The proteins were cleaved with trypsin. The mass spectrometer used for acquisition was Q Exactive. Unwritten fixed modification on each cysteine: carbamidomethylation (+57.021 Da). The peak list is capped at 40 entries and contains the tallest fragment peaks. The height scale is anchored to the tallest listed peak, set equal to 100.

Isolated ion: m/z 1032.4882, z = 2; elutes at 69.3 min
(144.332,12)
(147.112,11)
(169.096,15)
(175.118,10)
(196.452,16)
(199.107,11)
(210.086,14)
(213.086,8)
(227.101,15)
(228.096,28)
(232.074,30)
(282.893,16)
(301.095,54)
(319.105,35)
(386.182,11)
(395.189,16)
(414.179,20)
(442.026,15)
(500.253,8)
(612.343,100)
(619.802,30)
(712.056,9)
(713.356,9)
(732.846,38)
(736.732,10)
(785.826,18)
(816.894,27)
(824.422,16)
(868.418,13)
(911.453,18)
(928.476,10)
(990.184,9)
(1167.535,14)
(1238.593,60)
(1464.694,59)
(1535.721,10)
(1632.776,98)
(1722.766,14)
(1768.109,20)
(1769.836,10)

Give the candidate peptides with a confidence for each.
ACSIPAPEPTESPDPSVGPR
Confidence in the match: secure, 99%

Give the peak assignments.
y6 (612.343); y16 (1632.776); y12 (1238.593); y14 (1464.694); b3-18 (301.095); y14^2+ (732.846); b3 (319.105); y12^2+ (619.802); b2 (232.074); y16^2+ (816.894); b4-18 (414.179); y9 (911.453); y8 (824.422); internal-PAPE (395.189); internal-PA (169.096); internal-PE (227.101); internal-PT (199.107); y15 (1535.721); y1 (175.118); internal-PD (213.086)

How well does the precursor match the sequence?
The calculated m/z comes out at 1032.4888, for an error of -0.5 ppm.

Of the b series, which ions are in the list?
b2 and b3.